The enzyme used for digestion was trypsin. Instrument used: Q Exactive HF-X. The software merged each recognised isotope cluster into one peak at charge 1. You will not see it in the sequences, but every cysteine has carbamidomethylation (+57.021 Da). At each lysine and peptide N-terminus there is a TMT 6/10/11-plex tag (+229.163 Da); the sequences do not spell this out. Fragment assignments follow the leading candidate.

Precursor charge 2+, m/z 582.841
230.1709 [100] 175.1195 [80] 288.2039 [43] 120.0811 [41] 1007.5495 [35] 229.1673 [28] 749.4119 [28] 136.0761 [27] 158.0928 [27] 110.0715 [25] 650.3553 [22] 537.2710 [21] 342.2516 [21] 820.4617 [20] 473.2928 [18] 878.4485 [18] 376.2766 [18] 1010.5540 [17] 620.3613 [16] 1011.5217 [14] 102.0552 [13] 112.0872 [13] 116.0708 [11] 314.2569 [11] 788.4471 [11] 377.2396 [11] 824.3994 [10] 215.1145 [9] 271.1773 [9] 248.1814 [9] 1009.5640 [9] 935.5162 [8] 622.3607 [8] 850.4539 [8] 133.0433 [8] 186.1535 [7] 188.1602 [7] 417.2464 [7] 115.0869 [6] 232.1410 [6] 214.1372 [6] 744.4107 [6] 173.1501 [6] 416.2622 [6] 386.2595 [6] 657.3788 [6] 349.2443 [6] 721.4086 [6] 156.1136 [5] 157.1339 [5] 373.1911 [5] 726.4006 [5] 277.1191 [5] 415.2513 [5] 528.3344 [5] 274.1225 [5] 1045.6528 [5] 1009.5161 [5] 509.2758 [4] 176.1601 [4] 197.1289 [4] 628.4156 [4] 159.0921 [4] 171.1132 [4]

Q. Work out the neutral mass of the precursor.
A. 1163.667 Da, i.e. (m/z − 1.00728) × 2.

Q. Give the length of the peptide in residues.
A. It contains 8 residues.

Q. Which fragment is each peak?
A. 112.0872 is imm R-NH3, 120.0811 is imm F, 133.0433 is imm C(cam), 158.0928 is y1-NH3, 175.1195 is y1, 215.1145 is y2-NH3, 230.1709 is intact tag, 232.1410 is y2, 349.2443 is a1, 373.1911 is int(CLV), 377.2396 is b1, 416.2622 is y4, 509.2758 is a2, 537.2710 is b2, 622.3607 is a3, 628.4156 is y6, 650.3553 is b3, 788.4471 is y7, 820.4617 is b5

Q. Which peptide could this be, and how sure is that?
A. FCLVAIGR
Posterior probability: 99%

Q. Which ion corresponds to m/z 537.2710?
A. m/z 537.2710 is assigned as b2, that is, the first 2 residues (FC), charge 1+.

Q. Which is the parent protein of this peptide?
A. Aryl hydrocarbon receptor nuclear translocator (ARNT, P27540), residues 335 to 342.

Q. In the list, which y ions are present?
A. y1, y2, y4, y6 and y7.